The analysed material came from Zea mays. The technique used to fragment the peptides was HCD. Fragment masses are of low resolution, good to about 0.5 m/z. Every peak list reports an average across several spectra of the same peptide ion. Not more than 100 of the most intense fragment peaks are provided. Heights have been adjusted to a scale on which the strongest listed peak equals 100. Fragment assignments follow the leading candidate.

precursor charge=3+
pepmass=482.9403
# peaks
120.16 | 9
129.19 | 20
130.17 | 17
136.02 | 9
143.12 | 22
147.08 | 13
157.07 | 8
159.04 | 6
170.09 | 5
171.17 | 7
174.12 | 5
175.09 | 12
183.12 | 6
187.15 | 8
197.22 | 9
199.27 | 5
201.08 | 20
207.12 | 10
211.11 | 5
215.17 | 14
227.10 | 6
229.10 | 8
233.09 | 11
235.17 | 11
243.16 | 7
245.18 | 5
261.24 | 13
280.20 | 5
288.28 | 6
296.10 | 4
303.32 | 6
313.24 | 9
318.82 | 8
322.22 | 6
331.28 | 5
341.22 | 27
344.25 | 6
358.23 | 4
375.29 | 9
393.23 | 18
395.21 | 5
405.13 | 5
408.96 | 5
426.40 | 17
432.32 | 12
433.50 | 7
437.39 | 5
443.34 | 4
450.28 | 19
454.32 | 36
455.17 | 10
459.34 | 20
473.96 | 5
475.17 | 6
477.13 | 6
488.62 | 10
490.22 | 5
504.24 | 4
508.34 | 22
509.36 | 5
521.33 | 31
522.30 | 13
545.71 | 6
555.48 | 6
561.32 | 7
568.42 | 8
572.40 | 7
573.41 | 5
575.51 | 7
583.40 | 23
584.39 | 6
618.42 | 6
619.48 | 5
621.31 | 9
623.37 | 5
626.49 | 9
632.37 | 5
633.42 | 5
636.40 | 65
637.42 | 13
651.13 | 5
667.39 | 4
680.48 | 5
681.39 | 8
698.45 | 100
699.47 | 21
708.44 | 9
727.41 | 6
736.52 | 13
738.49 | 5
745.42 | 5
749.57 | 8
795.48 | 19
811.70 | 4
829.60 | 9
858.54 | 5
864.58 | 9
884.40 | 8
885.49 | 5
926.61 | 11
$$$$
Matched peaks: 147.08: y1 +K, 303.32: y2 +R, 450.28: y3 +F, 521.33: y4 +A, 261.24: y4^2, 636.40: y5 +D, 749.57: y6 +L, 375.29: y6^2, 864.58: y7 +D, 341.22: b3 +RAI, 454.32: b4 +L, 583.40: b5 +E, 698.45: b6 +D, 926.61: b8 +LD, 432.32: y3-H2O, 211.11: b2-NH3, 313.24: a3, 129.19: a1 or y1-H2O, 120.16: Imm-F, 455.17: b4 M+1, 522.30: y4 M+1, 584.39: b5 M+1, 637.42: y5 M+1, 699.47: b6 M+1
Peptide candidates:
* RAILEDLDAFRK: 99%
Elemental formula: C64H107N19O19 | Calculated monoisotopic mass: 1445.7991 Da